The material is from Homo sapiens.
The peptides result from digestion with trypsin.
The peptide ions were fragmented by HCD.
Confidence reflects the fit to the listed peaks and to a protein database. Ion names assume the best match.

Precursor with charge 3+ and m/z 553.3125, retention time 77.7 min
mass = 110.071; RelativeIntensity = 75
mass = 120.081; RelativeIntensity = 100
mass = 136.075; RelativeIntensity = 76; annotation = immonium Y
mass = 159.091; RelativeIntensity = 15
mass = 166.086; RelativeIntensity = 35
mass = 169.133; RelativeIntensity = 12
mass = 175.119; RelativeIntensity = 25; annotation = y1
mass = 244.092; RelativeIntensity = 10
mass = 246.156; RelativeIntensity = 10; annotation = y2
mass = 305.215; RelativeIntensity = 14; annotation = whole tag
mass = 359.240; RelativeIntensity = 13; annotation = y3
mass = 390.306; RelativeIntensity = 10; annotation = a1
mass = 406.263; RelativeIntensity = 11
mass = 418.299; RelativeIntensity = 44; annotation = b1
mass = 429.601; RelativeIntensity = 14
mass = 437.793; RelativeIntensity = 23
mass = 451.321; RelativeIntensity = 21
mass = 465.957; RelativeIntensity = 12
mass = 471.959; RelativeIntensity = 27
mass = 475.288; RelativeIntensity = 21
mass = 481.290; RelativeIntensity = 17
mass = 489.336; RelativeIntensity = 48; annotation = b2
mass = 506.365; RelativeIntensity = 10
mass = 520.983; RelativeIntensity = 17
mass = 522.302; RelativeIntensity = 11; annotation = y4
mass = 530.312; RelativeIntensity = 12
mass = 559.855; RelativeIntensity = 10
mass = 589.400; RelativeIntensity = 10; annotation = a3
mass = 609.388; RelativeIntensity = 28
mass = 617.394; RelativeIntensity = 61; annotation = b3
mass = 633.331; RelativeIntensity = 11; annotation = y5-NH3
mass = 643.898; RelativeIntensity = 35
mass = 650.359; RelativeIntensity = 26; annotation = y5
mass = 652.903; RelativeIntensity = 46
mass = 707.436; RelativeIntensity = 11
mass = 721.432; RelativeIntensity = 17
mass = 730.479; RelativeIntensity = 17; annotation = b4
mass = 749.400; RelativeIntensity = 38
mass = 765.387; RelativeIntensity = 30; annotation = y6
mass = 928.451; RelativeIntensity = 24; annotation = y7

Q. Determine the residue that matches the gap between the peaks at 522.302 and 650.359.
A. Delta = 128.057; match: glutamine (Q) (residue mass 128.059).

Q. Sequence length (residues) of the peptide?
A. It contains 11 residues.

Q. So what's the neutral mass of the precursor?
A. Evaluating 3 × (m/z − 1.00728) gives 1656.916 Da.

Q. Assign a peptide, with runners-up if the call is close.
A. [+304.2071]-LAQLYDQYLAR (prob. 99%)

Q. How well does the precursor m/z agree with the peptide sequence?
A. Calculation gives m/z 553.3126, hence an error of -0.2 ppm.